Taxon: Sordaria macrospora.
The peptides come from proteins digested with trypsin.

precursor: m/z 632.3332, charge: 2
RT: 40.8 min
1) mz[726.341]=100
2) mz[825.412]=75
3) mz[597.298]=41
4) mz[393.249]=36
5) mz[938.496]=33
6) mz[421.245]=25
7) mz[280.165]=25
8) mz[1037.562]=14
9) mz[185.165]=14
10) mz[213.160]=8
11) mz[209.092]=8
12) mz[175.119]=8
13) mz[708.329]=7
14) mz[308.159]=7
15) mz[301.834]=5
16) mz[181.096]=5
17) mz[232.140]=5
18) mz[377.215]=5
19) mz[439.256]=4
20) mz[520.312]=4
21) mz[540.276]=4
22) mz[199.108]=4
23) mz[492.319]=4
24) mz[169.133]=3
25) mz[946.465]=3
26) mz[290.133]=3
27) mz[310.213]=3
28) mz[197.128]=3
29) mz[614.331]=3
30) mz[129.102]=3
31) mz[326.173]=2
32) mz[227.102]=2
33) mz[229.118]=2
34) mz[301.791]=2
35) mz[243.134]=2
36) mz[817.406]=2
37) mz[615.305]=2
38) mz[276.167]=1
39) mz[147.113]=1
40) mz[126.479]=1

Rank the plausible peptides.
EPVLVEGYTTR
Confidence in the match: firm
Other possibilities: -

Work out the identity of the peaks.
y1 = 175.12 | y2 = 276.17 | y3 = 377.22 | y4 = 540.28 | y5 = 597.30 | y6 = 726.34 | y7 = 825.41 | y8 = 938.50 | y9 = 1037.56 | b2 = 227.10 | b3 = 326.17 | b4 = 439.26 | y6-H2O = 708.33 | b2-H2O = 209.09 | b3-H2O = 308.16 | b4-H2O = 421.25 | b5-H2O = 520.31 | a2 = 199.11 | int(PV-CO) = 169.13 | int(VL-CO) = 185.17 | int(PV) = 197.13 | int(VL) = 213.16 | int(VE) = 229.12 | int(PVL) = 310.21

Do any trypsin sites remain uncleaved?
None were missed.